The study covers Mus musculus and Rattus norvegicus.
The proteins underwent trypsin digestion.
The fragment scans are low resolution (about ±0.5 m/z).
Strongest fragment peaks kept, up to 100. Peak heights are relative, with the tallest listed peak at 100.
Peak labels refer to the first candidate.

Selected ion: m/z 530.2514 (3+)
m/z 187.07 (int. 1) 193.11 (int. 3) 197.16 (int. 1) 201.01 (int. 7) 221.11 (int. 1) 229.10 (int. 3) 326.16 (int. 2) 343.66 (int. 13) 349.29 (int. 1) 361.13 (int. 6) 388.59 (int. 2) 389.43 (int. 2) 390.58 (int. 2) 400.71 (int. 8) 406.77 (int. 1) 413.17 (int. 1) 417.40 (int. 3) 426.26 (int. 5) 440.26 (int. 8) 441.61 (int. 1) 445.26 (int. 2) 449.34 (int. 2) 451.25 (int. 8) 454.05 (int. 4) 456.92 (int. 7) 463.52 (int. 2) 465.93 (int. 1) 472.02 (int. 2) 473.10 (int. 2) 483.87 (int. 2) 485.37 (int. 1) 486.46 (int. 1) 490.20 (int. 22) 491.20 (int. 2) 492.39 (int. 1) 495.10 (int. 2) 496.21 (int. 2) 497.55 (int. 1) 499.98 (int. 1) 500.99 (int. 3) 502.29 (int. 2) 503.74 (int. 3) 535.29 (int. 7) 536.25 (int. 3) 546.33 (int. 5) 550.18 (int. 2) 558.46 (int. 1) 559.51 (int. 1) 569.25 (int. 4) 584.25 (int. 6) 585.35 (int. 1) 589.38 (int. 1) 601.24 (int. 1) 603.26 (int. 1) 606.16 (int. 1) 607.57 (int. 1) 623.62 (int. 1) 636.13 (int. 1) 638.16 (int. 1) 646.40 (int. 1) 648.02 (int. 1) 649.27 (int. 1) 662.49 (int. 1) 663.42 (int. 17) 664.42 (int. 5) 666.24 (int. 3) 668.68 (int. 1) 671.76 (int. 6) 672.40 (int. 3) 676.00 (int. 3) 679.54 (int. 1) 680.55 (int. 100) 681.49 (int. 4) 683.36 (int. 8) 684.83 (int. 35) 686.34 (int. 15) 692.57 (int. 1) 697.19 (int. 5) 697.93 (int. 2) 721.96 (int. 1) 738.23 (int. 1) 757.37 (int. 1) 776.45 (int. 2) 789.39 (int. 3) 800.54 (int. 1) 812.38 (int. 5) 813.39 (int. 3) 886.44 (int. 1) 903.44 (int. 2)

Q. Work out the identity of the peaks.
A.
y3: 361.13
y4: 490.20
y6: 686.34
y6^2+: 343.66
y7^2+: 400.71
y12^2+: 684.83
b5: 546.33
b7: 789.39
a2: 193.11
y4 M+1: 491.20

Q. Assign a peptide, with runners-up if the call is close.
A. GYPDIGWNPVEGER (confidence 99%)